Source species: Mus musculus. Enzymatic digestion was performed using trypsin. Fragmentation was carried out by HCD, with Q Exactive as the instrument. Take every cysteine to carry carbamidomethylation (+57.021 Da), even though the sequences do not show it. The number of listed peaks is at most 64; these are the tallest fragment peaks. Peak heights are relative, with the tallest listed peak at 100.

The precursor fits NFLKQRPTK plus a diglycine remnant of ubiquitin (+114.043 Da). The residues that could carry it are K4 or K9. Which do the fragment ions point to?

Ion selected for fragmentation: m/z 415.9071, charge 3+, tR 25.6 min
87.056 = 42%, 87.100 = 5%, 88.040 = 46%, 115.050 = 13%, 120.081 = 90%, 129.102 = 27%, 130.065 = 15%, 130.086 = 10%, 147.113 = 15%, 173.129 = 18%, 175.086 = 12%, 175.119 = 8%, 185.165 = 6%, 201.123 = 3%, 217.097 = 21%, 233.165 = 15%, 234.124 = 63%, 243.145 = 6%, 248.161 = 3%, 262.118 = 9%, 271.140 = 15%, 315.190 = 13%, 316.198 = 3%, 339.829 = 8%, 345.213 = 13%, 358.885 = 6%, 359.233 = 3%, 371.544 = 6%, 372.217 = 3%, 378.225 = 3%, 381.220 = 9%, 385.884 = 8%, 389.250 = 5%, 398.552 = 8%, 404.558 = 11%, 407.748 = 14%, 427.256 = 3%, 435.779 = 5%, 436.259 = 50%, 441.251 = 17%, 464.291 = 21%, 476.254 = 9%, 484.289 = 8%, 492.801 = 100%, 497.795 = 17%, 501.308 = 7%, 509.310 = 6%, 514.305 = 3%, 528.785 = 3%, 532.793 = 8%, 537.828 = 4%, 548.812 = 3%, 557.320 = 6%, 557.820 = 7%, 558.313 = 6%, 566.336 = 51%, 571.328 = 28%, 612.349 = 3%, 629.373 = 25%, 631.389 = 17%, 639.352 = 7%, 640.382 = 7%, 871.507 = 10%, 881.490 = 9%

The evidence from y1 at 147.113, y3 at 345.213 and y5 at 629.373 fits K4 and not K9. It sits on K4: NFLK(gg)QRPTK.

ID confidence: 99%
Annotated peaks:
  492.801 y7++
  120.081 immonium F
  234.124 a2
  566.336 y8++
  436.259 y6++
  87.056 a1
  129.102 y1-H2O
  629.373 y5
  147.113 y1
  345.213 y3
  315.190 y5++
  871.507 y6
  130.086 y1-NH3
  262.118 b2
  484.289 y4-NH3
  557.820 y8-NH3++
  612.349 y5-NH3
  427.256 y6-H2O++
  248.161 y2